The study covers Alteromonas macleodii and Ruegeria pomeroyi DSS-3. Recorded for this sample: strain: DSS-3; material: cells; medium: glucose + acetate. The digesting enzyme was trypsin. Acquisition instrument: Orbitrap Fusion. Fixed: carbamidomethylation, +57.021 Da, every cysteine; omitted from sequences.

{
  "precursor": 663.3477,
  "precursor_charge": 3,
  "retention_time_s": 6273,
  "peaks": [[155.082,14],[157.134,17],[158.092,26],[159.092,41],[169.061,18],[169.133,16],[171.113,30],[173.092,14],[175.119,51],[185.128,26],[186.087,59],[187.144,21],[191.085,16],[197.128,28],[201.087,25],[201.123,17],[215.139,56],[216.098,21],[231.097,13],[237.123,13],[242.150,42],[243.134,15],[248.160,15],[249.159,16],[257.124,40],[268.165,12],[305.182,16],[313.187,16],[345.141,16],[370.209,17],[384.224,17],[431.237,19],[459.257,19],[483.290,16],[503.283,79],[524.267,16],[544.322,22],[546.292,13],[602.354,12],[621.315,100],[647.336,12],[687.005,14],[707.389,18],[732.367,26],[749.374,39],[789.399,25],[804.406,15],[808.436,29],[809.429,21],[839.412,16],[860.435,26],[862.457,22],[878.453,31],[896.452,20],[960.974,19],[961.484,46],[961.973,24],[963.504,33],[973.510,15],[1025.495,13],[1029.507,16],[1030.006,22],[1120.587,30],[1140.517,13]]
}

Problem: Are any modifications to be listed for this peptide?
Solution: None.

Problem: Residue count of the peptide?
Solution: Length: 17 residues.

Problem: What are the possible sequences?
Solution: GQALIQEEGVTIQPYWR (confidence 99%)

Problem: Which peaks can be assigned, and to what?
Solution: {"a2": 158.092, "W immonium": 159.092, "b2-NH3": 169.061, "y1": 175.119, "b2": 186.087, "b3": 257.124, "int QAL": 313.187, "b4": 370.209, "b5": 483.290, "y3": 524.267, "y4": 621.315, "y5": 749.374, "y6": 862.457, "y7": 963.504}